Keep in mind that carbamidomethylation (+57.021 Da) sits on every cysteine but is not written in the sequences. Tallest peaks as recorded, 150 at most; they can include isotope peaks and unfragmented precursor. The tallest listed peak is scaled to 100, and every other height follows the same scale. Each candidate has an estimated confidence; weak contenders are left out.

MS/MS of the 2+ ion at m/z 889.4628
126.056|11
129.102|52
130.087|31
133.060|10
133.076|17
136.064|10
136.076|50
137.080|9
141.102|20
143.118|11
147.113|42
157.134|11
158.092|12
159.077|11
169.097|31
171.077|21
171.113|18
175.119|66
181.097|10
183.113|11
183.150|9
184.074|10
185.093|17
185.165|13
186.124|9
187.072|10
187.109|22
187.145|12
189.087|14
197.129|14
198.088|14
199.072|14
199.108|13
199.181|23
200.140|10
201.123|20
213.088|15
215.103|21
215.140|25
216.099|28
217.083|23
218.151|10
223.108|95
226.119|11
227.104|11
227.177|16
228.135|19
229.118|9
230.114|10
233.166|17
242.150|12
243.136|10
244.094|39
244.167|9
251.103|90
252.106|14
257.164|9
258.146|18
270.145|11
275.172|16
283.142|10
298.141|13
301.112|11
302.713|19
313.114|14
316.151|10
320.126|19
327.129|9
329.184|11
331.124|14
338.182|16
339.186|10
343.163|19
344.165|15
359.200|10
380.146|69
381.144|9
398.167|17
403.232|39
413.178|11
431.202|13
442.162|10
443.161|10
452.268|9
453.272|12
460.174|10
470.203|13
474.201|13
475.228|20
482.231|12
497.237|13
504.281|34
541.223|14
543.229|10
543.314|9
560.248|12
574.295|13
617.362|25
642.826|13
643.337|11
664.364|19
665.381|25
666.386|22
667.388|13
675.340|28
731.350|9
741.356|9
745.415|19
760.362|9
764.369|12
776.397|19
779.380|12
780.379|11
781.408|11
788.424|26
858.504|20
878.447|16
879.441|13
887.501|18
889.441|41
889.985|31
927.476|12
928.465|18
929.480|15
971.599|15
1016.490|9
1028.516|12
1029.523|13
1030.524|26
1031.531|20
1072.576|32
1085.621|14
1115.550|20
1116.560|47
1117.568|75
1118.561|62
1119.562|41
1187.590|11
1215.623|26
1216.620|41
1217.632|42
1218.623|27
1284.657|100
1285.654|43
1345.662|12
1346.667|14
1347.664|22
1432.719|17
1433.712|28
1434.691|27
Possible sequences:
* FGDTGNTNLLQLTGAQK	90%
Elemental formula: C76H124N22O27
Monoisotopic mass: 1776.9006 Da
Precursor error: +5.9 ppm
Bonds covered: 11 of 16
Organism: Caenorhabditis elegans
Precursor neutral mass: 1776.911 Da
Residues the ladder does not order: F1-D3, T4-T7
Labelled peaks:
129.102 → y1-H2O
130.087 → y1-NH3
147.113 → y1
258.146 → y2-NH3
275.172 → y2
320.126 → b3
329.184 → y3-NH3
403.232 → y4
504.281 → y5
543.314 → y10++
617.362 → y6
745.415 → y7
858.504 → y8
971.599 → y9
1085.621 → y10
1432.719 → b14
1433.712 → b14 iso1

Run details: Organisms in this study: Caenorhabditis elegans and Homo sapiens. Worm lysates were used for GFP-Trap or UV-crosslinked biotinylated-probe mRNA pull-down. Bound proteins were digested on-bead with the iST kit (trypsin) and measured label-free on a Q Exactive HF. Digestion: trypsin. Measured on Q Exactive HF (HCD).